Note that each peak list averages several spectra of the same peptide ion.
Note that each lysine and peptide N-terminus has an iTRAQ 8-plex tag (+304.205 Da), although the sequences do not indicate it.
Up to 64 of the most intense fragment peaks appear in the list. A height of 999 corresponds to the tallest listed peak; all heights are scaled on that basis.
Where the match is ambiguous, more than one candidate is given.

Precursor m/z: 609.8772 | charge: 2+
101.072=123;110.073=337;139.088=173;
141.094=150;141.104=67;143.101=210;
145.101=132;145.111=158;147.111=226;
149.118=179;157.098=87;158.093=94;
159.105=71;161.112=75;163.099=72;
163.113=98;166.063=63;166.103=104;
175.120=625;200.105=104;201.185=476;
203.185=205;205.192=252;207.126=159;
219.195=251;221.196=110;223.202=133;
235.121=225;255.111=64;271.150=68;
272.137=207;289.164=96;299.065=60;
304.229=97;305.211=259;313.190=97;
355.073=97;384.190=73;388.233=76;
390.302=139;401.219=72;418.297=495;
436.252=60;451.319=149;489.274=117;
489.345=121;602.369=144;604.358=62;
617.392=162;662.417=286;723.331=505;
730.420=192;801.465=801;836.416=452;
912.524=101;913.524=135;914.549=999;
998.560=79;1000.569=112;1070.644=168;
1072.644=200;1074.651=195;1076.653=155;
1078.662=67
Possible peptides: {"IAQLTVNR": "99%"}
Modifications: only the fixed ones
Elemental formula: C46[13C]7H95N16[15N]O15
Matched intensity: 32%
Organism: Escherichia coli
Order not shown by the fragments: none
What each peak is:
imm Q: 101.07
y1-NH3: 158.09
y1: 175.12
y2-H2O: 271.15
y2-NH3: 272.14
y2: 289.16
tag ion: 305.21
internal AQL: 313.19
y3: 388.23
a1: 390.30
y7 2+: 401.22
b1: 418.30
y4: 489.27
b2: 489.35
y5: 602.37
b3: 617.39
y6: 730.42
y7: 801.47

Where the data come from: Sample: Escherichia coli. The fragments were produced by HCD.